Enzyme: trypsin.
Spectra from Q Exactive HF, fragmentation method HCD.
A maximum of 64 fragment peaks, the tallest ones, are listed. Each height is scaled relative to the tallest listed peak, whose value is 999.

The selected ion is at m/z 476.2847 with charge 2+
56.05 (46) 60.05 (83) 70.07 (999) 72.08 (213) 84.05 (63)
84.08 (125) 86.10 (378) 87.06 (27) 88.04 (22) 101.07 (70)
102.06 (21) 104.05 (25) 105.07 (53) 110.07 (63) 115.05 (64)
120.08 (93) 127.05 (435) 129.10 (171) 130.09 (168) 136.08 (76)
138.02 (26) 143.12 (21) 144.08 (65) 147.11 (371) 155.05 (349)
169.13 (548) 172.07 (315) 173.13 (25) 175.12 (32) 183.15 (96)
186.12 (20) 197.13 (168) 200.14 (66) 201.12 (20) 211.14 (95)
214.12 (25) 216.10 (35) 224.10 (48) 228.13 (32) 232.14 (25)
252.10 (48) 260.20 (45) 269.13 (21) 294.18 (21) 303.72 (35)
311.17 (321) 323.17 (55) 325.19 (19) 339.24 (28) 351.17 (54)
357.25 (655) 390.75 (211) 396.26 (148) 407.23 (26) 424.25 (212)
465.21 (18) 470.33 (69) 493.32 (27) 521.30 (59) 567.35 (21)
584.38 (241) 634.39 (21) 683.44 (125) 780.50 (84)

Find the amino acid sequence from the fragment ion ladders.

For precursor m/z 476.2847 and charge 2+: neutral mass 950.555 Da.

Here is the y series, read from the C-terminus and starting from water plus a proton (19.018):
y1 147.11: +128.09 = K
y2 260.20: +113.09 = L/I
y3 357.25: +97.05 = P
y4 470.33: +113.08 = L/I
y5 584.38: +114.05 = N
y6 683.44: +99.06 = V
y7 780.50: +97.06 = P
From the final y ion to the whole peptide (MH+): 171.06 = perhaps G + N (order unknown)

The b ions, taken from the N-terminus, build up from a proton (1.007):
b2 172.07: +171.06 = perhaps G + N (order unknown)
b3 269.13: +97.06 = P

That gives [171.06]PVNLPLK; these steps do not settle the rest. L stands for leucine or isoleucine, which have the same mass.

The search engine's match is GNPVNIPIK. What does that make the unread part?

The gap of 171.06 is GN, calculated 171.064.
Calculated mass 950.555 Da; observed 950.555 Da.

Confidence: confident
Matched peaks: 70.07 P immonium | 357.25 y3 | 169.13 PV-CO internal | 86.10 L/I immonium | 147.11 y1 | 155.05 b2-NH3 | 311.17 NPV internal | 172.07 b2 | 584.38 y5 | 72.08 V immonium | 424.25 PVNI internal | 390.75 y7²⁺ | 129.10 y1-H2O | 197.13 PV internal | 130.09 y1-NH3 | 683.44 y6 | 84.08 K-NH3 immonium | 183.15 IP-CO internal | 211.14 IP internal | 780.50 y7 | 470.33 y4 | 200.14 NI-CO internal | 144.08 a2 | 521.30 PVNIP internal | 351.17 b4-NH3 | 252.10 b3-NH3 | 260.20 y2 | 228.13 NI internal | 339.24 y3-H2O | 87.06 N immonium | 214.12 VN internal | 269.13 b3 | 634.39 PVNIPI internal | 567.35 y5-NH3 | 186.12 VN-CO internal | 325.19 NIP internal | 465.21 b5-NH3